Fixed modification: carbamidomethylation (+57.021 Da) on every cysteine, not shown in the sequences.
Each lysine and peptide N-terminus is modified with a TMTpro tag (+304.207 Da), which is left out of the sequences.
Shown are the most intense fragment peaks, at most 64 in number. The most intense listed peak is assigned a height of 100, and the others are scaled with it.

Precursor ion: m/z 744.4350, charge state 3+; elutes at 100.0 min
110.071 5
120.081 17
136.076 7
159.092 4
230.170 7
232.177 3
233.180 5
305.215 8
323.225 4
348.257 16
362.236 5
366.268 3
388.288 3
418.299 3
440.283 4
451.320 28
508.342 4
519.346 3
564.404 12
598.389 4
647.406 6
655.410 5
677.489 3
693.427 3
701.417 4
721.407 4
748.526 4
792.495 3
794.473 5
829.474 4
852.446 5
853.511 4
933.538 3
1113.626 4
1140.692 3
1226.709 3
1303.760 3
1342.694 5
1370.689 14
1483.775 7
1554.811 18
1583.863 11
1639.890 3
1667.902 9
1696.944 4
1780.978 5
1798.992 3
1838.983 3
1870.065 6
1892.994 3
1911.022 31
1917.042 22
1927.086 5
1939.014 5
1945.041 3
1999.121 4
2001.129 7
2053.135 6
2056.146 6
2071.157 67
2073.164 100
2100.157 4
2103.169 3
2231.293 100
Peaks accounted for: Y immonium 136.076; intact tag 305.215; b1 362.236; y1 451.320; y2 564.404; y3 677.489; b4 701.417; y4 748.526; b5 829.474; y7 1140.692; y8 1303.760; a9 1342.694; b9 1370.689; b10 1483.775; b11 1554.811; a12 1639.890; b12 1667.902; b13 1780.978; y13 1870.065; prec 2231.293
Peptide candidates:
* GPIEQVYQEIAILK + a sodium ion in place of a proton (+21.982 Da) (site open)	high
Protein's organism: Rattus norvegicus

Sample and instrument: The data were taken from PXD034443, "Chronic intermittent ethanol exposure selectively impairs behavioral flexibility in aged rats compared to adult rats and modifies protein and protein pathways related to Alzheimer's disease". The sample was prepared from Rattus norvegicus. Conditions of this sample: material: hippocampus; time: aged (70 weeks old at start); tmt mix: ethanol gavage and water gavage rats; fraction: 8. Digestion protease: trypsin. Analysis was carried out on Q Exactive HF.